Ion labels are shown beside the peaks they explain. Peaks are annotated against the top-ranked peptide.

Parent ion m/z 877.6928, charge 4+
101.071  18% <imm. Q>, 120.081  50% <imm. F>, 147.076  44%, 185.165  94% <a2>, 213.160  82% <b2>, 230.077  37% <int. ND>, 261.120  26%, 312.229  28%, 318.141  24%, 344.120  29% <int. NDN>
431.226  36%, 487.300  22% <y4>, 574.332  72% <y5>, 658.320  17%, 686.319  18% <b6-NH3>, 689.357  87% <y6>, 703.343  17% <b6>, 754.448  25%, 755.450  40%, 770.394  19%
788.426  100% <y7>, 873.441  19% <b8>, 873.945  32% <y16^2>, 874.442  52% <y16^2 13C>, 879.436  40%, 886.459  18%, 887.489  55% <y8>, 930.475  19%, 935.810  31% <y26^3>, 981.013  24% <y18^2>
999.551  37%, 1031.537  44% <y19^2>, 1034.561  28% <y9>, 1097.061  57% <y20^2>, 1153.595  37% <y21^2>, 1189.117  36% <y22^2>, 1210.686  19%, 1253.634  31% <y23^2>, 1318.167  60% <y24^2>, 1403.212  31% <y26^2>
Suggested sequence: VLNDNFGIEEALMTTIHASTSTQFVVDSPSRK [0.99]
Modifications: none
Monoisotopic mass: 3506.7351 Da
Explained intensity: 75%
Taxon: Cellulophaga lytica
Measured neutral mass: 3506.742 Da
Residues whose order the peaks leave open: V1-L2, N3-F6, G7-I8, T15-I16, H17-Q23, P29-K32
Probable second peptide in the scan: VIVIGSGDSGLPLILGNQ (2+, m/z 876.50): y1 147.076, y2 261.120, b3 312.229, y3 318.141, y4 431.226, y7 754.448

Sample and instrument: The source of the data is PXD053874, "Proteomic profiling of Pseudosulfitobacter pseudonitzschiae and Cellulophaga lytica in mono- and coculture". Organisms in this study: Cellulophaga lytica and Pseudosulfitobacter pseudonitzschiae. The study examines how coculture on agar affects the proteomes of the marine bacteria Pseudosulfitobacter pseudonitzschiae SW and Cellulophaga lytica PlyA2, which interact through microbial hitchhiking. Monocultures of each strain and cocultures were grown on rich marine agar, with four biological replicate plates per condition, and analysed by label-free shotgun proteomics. Experimental condition: material: cells from agar colonies; medium: RMAR agar (1.2% agar). Protease for the digest: trypsin. MS2 spectra: HCD, acquired on Orbitrap Exploris 480.